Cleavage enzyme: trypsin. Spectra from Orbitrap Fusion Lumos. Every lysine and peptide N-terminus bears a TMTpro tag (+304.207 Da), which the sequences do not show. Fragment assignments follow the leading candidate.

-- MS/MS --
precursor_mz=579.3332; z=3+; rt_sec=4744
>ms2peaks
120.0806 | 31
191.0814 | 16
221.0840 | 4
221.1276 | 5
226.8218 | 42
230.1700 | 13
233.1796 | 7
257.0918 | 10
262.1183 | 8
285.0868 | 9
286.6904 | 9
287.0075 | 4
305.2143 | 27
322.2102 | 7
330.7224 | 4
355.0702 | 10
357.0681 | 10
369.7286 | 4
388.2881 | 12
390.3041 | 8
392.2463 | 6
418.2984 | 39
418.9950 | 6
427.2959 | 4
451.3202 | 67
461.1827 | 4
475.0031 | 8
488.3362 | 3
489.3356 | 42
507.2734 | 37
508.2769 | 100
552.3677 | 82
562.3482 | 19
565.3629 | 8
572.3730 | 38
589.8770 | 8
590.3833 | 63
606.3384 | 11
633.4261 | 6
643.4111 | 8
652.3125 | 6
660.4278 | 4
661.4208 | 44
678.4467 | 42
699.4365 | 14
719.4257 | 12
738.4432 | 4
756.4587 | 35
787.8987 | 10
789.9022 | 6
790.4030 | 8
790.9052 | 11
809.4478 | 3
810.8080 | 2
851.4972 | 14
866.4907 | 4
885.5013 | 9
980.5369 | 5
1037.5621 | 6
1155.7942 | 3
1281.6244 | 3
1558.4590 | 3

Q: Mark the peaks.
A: 451.32 y1, 552.37 y2, 699.44 y3, 756.46 y4, 885.50 y5, 418.30 b1, 489.34 b2, 590.38 b3, 661.42 b4, 851.50 b5, 980.54 b6, 1037.56 b7, 738.44 y4-H2O, 369.73 y4-H2O++, 572.37 b3-H2O, 643.41 b4-H2O, 390.30 a1, 633.43 a4, 262.12 AW[Trp->Kynurenin] internal, 120.08 immonium F, 305.21 intact tag

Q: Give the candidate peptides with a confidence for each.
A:
* LATAW[Trp->Kynurenin]EGFTK, 0.90

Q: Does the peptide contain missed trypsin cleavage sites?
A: No site was missed.

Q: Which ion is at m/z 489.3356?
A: Peak at m/z 489.3356, assigned b2: the first 2 residues (LA), charge 1+.